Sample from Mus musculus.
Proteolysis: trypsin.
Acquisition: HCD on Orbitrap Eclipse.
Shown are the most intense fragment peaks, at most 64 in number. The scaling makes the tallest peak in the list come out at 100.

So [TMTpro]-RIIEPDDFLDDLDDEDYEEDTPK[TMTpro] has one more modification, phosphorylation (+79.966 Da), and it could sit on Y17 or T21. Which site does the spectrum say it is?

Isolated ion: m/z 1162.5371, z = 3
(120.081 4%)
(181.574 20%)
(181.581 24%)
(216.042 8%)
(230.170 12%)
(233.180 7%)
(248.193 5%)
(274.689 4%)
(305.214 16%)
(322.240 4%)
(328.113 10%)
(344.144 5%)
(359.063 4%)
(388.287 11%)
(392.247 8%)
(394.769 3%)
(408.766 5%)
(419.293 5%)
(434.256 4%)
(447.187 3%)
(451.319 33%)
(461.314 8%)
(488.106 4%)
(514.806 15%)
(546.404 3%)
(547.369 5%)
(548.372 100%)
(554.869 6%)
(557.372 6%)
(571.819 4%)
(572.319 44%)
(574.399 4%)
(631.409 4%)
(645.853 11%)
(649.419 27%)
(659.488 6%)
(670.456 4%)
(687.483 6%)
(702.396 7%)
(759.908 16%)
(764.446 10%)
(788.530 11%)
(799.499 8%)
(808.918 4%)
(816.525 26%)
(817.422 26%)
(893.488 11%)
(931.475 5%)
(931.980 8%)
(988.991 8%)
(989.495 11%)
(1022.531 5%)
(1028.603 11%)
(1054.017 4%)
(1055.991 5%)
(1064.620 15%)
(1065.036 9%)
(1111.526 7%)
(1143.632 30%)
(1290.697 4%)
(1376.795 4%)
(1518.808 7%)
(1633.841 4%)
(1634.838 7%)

Position of the modification: Y17. Written out: [TMTpro]-RIIEPDDFLDDLDDEDY[Phospho]EEDTPK[TMTpro]. y3 at 649.419, y4 at 764.446 and y5 at 893.488: consistent with Y17, not with T21.

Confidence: 99%
Labelled peaks: 120.081 -> imm F | 216.042 -> imm Y(ph) | 274.689 -> y2^2 | 305.214 -> intact tag | 328.113 -> int. PDD | 344.144 -> int. LDD | 359.063 -> int. DY[Phospho] | 408.766 -> b4^2 | 451.319 -> y1 | 461.314 -> b1 | 488.106 -> int. EDY[Phospho] | 514.806 -> b6^2 | 546.404 -> a2 | 548.372 -> y2 | 557.372 -> b2-NH3 | 572.319 -> b7^2 | 574.399 -> b2 | 631.409 -> y3-H2O | 645.853 -> b8^2 | 649.419 -> y3 | 659.488 -> a3 | 670.456 -> b3-NH3 | 687.483 -> b3 | 702.396 -> b9^2 | 759.908 -> b10^2 | 764.446 -> y4 | 788.530 -> a4 | 799.499 -> b4-NH3 | 816.525 -> b4 | 817.422 -> b11^2 | 893.488 -> y5 | 931.475 -> b13^2 | 931.980 -> b13^2 isotope | 988.991 -> b14^2 | 989.495 -> b14^2 isotope | 1022.531 -> y6 | 1028.603 -> b6 | 1143.632 -> b7 | 1290.697 -> b8 | 1518.808 -> b10 | 1633.841 -> b11 | 1634.838 -> b11 isotope